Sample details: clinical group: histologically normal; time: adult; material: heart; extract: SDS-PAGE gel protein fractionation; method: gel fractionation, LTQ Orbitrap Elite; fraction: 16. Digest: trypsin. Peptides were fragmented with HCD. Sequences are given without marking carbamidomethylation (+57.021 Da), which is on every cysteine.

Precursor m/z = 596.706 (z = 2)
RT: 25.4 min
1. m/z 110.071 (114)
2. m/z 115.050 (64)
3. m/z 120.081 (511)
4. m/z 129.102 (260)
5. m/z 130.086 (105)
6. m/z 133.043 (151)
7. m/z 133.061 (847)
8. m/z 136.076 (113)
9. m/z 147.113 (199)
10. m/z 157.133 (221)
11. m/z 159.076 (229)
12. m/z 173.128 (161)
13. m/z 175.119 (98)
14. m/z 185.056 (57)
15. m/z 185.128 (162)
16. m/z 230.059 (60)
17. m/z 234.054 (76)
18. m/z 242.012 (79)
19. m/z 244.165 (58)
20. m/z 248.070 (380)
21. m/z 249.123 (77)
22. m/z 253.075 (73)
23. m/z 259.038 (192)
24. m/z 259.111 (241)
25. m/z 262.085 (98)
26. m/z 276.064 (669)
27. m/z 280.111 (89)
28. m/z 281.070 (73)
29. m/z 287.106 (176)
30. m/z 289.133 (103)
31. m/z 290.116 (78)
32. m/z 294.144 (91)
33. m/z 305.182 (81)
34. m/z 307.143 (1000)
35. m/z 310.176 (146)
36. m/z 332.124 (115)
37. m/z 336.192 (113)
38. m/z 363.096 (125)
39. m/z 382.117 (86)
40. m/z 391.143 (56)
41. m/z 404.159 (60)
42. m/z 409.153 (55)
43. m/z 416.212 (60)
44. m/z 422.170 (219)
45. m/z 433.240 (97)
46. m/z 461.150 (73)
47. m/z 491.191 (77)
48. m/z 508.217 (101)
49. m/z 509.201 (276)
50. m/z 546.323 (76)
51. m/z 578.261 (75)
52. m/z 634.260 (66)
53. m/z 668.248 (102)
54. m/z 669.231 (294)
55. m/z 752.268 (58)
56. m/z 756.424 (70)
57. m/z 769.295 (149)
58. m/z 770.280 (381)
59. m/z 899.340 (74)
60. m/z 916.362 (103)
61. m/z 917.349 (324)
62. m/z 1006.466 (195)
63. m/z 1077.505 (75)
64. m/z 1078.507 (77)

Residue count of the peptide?
9 residues long.

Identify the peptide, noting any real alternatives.
1. DCFTCSN(+0.98)CK - 99%

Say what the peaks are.
- y2, 307.143
- b2, 276.064
- imm. F, 120.081
- y6, 770.280
- a2, 248.070
- y7, 917.349
- y5, 669.231
- y4, 509.201
- y1-H2O, 129.102
- y3, 422.170
- y1, 147.113
- imm. C(cam), 133.043
- internal CSN(+0.98), 363.096
- y1-NH3, 130.086
- y2-H2O, 289.133
- internal TC, 262.085
- y2-NH3, 290.116
- internal FT, 249.123
- y4-H2O, 491.191
- y7-H2O, 899.340
- y3-H2O, 404.159
- y6-H2O, 752.268
- internal CFT-H2O, 391.143
- internal CFT, 409.153

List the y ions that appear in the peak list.
y1, y2, y3, y4, y5, y6 and y7.

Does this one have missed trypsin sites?
The peptide contains none.